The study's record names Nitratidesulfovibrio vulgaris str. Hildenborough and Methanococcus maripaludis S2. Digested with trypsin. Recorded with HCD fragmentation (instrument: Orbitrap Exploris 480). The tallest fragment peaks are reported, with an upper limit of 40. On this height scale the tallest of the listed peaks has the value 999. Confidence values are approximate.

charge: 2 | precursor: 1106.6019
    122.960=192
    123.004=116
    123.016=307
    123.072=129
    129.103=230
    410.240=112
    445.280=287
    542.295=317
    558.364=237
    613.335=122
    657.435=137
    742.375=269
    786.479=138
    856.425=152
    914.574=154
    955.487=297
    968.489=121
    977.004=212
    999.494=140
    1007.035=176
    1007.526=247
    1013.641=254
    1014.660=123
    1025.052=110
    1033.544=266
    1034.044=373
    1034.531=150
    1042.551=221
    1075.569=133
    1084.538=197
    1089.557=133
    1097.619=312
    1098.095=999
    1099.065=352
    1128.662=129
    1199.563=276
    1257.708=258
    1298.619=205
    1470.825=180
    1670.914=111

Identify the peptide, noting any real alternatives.
KALNDAENVEDVKEVLNAIK, high, 99%

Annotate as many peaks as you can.
129.103 (y(1)-H2O), 410.240 (b(4)-NH3), 445.280 (y(4)), 542.295 (b(5)), 558.364 (y(5)), 613.335 (b(6)), 657.435 (y(6)), 742.375 (b(7)), 786.479 (y(7)), 856.425 (b(8)), 914.574 (y(8)), 955.487 (b(9)), 968.489 (b(18)-NH3^2), 977.004 (b(18)^2), 1007.035 (y(18)^2), 1013.641 (y(9)), 1033.544 (b(19)^2), 1034.044 (y(19)-NH3^2), 1042.551 (y(19)^2), 1084.538 (b(10)), 1098.095 (p-NH3^2), 1128.662 (y(10)), 1199.563 (b(11)), 1257.708 (y(11)), 1298.619 (b(12)), 1470.825 (y(13)), 1670.914 (y(15))

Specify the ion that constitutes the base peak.
m/z 1098.095 is identified as p-NH3^2, representing the whole peptide after loss of ammonia.

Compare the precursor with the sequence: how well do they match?
The theoretical m/z is 1106.5946, which gives an error of +6.6 ppm.

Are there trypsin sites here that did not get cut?
2 missed: after K1 and K13.